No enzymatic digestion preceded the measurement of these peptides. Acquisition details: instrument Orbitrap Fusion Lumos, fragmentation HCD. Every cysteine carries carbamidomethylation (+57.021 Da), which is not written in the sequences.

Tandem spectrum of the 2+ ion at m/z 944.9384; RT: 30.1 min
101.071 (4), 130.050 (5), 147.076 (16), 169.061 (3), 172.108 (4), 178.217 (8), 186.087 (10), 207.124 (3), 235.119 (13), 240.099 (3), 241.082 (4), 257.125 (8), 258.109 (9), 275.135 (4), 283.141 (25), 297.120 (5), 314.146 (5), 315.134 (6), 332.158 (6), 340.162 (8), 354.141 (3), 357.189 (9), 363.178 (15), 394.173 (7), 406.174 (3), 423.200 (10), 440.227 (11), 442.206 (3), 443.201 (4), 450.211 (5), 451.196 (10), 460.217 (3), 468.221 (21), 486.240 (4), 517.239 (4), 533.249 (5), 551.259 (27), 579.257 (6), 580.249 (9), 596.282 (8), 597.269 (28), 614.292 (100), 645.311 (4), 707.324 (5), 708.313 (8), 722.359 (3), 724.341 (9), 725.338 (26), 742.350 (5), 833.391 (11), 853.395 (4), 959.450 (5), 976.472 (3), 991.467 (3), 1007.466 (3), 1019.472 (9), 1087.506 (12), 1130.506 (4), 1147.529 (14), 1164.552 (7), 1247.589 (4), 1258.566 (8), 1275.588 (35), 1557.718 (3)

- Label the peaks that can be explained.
  147.076 -> y1 +Q | 275.135 -> y2 +Q | 332.158 -> y3 +G | 460.217 -> y4 +Q | 517.239 -> y5 +G | 614.292 -> y6 +P | 742.350 -> y7 +Q | 423.200 -> b4 | 551.259 -> b5 +Q | 833.391 -> b8 +PGQ | 1019.472 -> b9 +W | 1147.529 -> b10 +Q | 1275.588 -> b11 +Q | 1557.718 -> b14 +PGQ | 130.050 -> y1-NH3 | 257.125 -> y2-H2O | 258.109 -> y2-NH3 | 314.146 -> y3-H2O | 315.134 -> y3-NH3 | 442.206 -> y4-H2O | 597.269 -> y6-NH3 | 533.249 -> b5-H2O | 1130.506 -> b10-NH3 | 1258.566 -> b11-NH3 | 1247.589 -> a11 | 186.087 -> int. GQ | 207.124 -> int. PH-CO | 235.119 -> int. PH | 283.141 -> int. QPG | 340.162 -> int. PGQG | 363.178 -> int. PHQ | 450.211 -> int. SPHQ | 468.221 -> int. PGQGQ | 645.311 -> int. PHQPGQ | 725.338 -> int. PGQWQQ | 101.071 -> imm. Q

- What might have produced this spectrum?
  - TSPHQPGQWQQPGQGQQ (0.99)

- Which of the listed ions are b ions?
  b4, b5, b8, b9, b10, b11 and b14.

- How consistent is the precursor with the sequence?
  From the calculated m/z, 944.9379, an error of +0.5 ppm follows.

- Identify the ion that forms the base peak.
  The peak at m/z 614.292 is y6: the last 6 residues (PGQGQQ), charge 1+.